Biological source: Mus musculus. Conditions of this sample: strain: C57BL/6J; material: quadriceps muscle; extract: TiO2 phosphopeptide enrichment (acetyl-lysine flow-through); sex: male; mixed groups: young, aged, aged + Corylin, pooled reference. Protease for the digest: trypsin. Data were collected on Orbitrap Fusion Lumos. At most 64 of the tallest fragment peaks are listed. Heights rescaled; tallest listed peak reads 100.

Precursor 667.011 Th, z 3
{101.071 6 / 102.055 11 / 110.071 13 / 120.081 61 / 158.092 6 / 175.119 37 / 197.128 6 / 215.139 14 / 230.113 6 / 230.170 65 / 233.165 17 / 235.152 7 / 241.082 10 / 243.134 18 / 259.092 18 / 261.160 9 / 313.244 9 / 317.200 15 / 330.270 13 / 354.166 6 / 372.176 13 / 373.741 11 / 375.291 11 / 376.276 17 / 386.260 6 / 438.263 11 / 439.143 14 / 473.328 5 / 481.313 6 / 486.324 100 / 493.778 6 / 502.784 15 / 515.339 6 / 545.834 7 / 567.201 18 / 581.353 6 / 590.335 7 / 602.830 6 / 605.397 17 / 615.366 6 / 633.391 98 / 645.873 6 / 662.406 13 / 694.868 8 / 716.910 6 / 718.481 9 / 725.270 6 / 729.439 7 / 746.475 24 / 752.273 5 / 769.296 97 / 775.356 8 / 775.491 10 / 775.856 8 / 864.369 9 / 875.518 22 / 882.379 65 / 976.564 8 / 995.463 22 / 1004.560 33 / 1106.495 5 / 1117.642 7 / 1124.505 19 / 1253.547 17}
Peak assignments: 175.119 y1 +R, 439.143 y3 +C[Methylthio]D, 567.201 y4 +Q, 769.296 y6 +TT, 882.379 y7 +L, 995.463 y8 +L, 1124.505 y9 +E, 1253.547 y10 +E, 486.324 b2 +K[TMT6plex]Q, 633.391 b3 +F, 317.200 b3²⁺, 746.475 b4 +L, 373.741 b4²⁺, 875.518 b5 +E, 438.263 b5²⁺, 1004.560 b6 +E, 502.784 b6²⁺, 1117.642 b7 +L, 716.910 b10²⁺ +LTT, 158.092 y1-NH3, 752.273 y6-NH3, 864.369 y7-H2O, 1106.495 y9-H2O, 235.152 b2-NH3²⁺, 493.778 b6-H2O²⁺, 330.270 a1, 605.397 a3, 718.481 a4, 976.564 a6, 197.128 int(LT-H2O), 215.139 int(LT), 230.113 int(TQ), 233.165 int(FL-CO), 241.082 int(EE-H2O), 243.134 int(LE), 259.092 int(EE), 261.160 int(FL), 354.166 int(LEE-H2O), 372.176 int(LEE), 101.071 imm Q, 102.055 imm E, 120.081 imm F, 230.170 intact tag
Candidate peptides: {"K[TMT6plex]QFLEELLTTQC[Methylthio]DR": 0.95}
Elemental formula: C83[13C]4H144N21[15N]O27S2 | Theoretical neutral mass: 1998.0117 Da | Share of listed intensity explained: 85% | Backbone bonds with an ion: 10 of 13 | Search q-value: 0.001 | Measured neutral mass: 1998.011 Da